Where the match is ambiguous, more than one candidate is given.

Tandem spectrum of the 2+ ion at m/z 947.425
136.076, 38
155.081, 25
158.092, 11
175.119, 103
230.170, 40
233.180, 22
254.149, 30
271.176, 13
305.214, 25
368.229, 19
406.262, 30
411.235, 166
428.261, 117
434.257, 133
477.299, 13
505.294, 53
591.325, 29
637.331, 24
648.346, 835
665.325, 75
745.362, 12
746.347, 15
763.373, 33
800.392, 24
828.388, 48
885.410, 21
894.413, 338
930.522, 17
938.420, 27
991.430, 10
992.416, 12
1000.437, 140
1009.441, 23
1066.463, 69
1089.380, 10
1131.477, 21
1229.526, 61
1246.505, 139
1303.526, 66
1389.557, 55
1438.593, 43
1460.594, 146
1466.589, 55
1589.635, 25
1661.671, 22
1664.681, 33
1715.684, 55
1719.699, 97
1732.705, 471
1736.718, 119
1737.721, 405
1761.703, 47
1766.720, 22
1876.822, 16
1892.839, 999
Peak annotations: 175.119 -> y_1 +R; 428.261 -> y_4 +PGV; 591.325 -> y_5 +Y; 648.346 -> y_6 +G; 763.373 -> y_7 +D; 894.413 -> y_8 +M; 1009.441 -> y_9 +D; 1066.463 -> y_10 +G; 1229.526 -> y_11 +Y; 1389.557 -> y_12 +C(cam); 1460.594 -> y_13 +A; 434.257 -> b_1 +(tmtpro)-E; 505.294 -> b_2 +A; 665.325 -> b_3 +C(cam); 828.388 -> b_4 +Y; 885.410 -> b_5 +G; 1000.437 -> b_6 +D; 1131.477 -> b_7 +M; 1246.505 -> b_8 +D; 1303.526 -> b_9 +G; 1466.589 -> b_10 +Y; 158.092 -> y_1-NH3; 411.235 -> y_4-NH3; 745.362 -> y_7-H2O; 746.347 -> y_7-NH3; 991.430 -> y_9-H2O; 992.416 -> y_9-NH3; 406.262 -> a_1; 477.299 -> a_2; 637.331 -> a_3; 800.392 -> a_4; 1438.593 -> a_10; 938.420 -> prec-H2O(2+); 155.081 -> internal PG; 254.149 -> internal PGV; 136.076 -> immonium Y; 305.214 -> tag ion
ID: (tmtpro)-EAC(cam)YGDMDGYPGVR (confident, 99%)
Modified residues: a TMTpro tag on the N-terminus and carbamidomethylation on C3
Formula: C74[13C]7H121N19[15N]2O27S2
Calculated monoisotopic mass: 1892.8358 Da
Cleavages seen: 11 of 13
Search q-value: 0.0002
Observed mass: 1892.835 Da
Residues whose order the peaks leave open: P11-V13

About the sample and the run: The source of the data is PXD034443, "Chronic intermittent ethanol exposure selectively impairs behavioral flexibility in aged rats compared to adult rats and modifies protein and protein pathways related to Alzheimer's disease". Sampled organism(s): Rattus norvegicus. Sample conditions: material: hippocampus; time: young adult (8 weeks old at start); tmt mix: ethanol gavage and water gavage rats; fraction: 10. Proteolytic enzyme: trypsin. MS/MS acquired on Q Exactive HF.